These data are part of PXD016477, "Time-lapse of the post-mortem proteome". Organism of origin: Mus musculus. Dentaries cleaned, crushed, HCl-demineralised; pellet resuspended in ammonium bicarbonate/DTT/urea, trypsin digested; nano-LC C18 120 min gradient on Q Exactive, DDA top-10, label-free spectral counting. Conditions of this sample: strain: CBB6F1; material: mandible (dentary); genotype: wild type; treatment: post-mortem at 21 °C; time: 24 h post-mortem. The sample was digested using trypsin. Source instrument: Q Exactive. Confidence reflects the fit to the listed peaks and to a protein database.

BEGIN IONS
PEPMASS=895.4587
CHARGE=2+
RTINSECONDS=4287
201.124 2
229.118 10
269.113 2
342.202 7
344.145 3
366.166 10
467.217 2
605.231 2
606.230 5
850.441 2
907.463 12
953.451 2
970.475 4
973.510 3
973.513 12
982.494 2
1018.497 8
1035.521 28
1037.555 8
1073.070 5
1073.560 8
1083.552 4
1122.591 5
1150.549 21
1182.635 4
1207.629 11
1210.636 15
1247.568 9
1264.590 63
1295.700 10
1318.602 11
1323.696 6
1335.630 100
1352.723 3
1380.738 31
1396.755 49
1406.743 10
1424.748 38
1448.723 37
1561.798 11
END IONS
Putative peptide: VEIIANDQGNRITPSY
Certainty: 99%
Modifications: none; Elemental formula: C77H124N22O27; Mass error: +1.2 ppm; Bond coverage: 11 of 15; Source protein: Endoplasmic reticulum chaperone BiP (Hspa5, P20029); Position in protein: 51-66; Species: Mus musculus; Observed mass: 1788.903 Da; Residues the ladder does not order: V1-E2, N10-I12, S15-Y16
Peaks accounted for: 201.12 -> a2; 229.12 -> b2; 269.11 -> y2; 342.20 -> b3; 366.17 -> y3; 467.22 -> y4; 850.44 -> y7; 907.46 -> y8; 1018.50 -> y9-NH3; 1035.52 -> y9; 1150.55 -> y10; 1247.57 -> y11-NH3; 1264.59 -> y11; 1295.70 -> a12; 1318.60 -> y12-NH3; 1323.70 -> b12; 1335.63 -> y12; 1396.76 -> a13; 1406.74 -> b13-H2O; 1424.75 -> b13; 1448.72 -> y13; 1561.80 -> y14